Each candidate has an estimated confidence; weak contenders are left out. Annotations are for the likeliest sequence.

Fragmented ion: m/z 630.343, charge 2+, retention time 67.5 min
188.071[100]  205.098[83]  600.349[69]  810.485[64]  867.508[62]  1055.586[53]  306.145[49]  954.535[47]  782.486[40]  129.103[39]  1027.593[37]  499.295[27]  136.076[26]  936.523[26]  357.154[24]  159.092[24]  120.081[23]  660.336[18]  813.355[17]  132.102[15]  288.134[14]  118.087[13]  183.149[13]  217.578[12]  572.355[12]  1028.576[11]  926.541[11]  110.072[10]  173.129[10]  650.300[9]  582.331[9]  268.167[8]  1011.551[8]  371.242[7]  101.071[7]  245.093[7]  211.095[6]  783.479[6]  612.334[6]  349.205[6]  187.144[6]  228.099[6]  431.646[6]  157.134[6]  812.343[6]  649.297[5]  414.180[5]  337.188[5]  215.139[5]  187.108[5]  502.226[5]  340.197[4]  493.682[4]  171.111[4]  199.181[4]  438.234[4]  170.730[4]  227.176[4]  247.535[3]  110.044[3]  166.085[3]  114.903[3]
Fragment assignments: 205.098 [y1], 306.145 [y2], 660.336 [y6], 371.242 [b3], 499.295 [b4], 600.349 [b5], 349.205 [b6²⁺], 810.485 [b7], 867.508 [b8], 954.535 [b9], 1055.586 [b10], 288.134 [y2-H2O], 582.331 [b5-H2O], 340.197 [b6-H2O²⁺], 936.523 [b9-H2O], 572.355 [a5], 782.486 [a7], 926.541 [a9], 1027.593 [a10], 171.111 [int(IG)], 187.144 [int(TI-CO)], 215.139 [int(TI)], 268.167 [int(PIG)], 101.071 [Q immonium], 159.092 [W immonium]
Sequences that fit:
* RTIQTPIGSTW, 99%
Elemental formula: C56H90N16O17
Calculated monoisotopic mass: 1258.6670 Da
Share of listed intensity explained: 61%
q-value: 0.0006
Neutral mass: 1258.671 Da

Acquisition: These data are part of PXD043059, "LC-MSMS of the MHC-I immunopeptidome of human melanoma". The biological material was derived from Homo sapiens. Experimental condition: extract: MHC class I immunoprecipitated peptides. Peptides analyzed as is, no protease digest. Spectra were acquired on orbitrap.